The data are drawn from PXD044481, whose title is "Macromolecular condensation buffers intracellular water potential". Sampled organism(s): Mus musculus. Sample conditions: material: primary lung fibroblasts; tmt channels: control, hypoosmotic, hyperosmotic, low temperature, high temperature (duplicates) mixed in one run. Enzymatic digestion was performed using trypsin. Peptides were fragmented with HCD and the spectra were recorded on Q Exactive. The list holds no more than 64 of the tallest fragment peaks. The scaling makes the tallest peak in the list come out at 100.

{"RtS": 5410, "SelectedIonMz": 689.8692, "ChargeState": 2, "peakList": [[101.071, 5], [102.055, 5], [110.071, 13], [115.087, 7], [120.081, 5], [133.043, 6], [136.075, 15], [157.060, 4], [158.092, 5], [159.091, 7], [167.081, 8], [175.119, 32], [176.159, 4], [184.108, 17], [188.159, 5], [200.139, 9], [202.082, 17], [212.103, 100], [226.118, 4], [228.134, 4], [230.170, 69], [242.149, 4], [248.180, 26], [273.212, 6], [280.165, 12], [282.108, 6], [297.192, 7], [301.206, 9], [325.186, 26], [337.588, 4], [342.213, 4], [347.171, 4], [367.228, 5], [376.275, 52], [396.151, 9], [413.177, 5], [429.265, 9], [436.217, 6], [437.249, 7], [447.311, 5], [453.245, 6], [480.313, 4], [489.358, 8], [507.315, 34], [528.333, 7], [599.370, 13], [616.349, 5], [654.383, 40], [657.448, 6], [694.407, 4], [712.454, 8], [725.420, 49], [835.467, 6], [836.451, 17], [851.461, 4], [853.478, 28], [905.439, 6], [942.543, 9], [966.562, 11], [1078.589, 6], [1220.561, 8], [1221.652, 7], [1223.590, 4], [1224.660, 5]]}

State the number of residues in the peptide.
Number of residues: 10.

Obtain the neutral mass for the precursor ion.
By the relation M = (m/z − 1.00728) × 2, M is 1377.724 Da.

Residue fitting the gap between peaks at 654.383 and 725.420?
Here the gap is 71.037, a match for alanine (A) with its residue mass of 71.037.

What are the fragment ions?
ion	m/z
y1	376.275
y2	507.315
y3	654.383
y4	725.420
y5	853.478
y6	966.562
b2	202.082
b4	413.177
y5-NH3	836.451
b3-NH3	282.108
b4-NH3	396.151
int PNI	325.186
int QAF	347.171
int PNIQ	453.245
Imm-Q	101.071
Imm-F	120.081
tag ion	230.170

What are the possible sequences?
{"SNPNIQAFMK(tmt)": 0.99}

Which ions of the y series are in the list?
y1, y2, y3, y4, y5 and y6.